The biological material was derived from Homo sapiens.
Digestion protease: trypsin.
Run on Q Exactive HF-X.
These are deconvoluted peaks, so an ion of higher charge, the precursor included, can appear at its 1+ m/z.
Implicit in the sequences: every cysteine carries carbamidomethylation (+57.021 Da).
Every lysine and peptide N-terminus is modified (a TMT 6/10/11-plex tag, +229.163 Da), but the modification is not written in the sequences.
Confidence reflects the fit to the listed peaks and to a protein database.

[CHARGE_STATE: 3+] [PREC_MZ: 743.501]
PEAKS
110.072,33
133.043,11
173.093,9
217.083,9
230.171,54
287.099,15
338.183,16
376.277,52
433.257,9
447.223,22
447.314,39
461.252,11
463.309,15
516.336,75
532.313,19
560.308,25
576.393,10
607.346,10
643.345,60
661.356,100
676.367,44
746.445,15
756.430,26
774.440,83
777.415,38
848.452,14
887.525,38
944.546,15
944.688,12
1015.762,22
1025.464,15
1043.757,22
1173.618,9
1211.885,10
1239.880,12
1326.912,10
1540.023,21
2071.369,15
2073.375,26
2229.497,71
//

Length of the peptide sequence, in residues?
12 amino acid residues.

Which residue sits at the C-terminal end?
It is lysine (K).

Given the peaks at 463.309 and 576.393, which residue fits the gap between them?
The observed gap, 113.084, agrees with the residue mass of leucine or isoleucine (L/I), 113.084.

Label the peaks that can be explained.
376.277 [y1 +K], 463.309 [y2 +S], 576.393 [y3 +L], 944.688 [b2 +KK], 1043.757 [b3 +V], 1239.880 [b5 +PV], 1326.912 [b6 +S], 1540.023 [b8 +VN], 1015.762 [a3], 1211.885 [a5], 230.171 [whole tag]

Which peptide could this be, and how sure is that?
1. KKVPVSVNLLSK (prob. 0.99)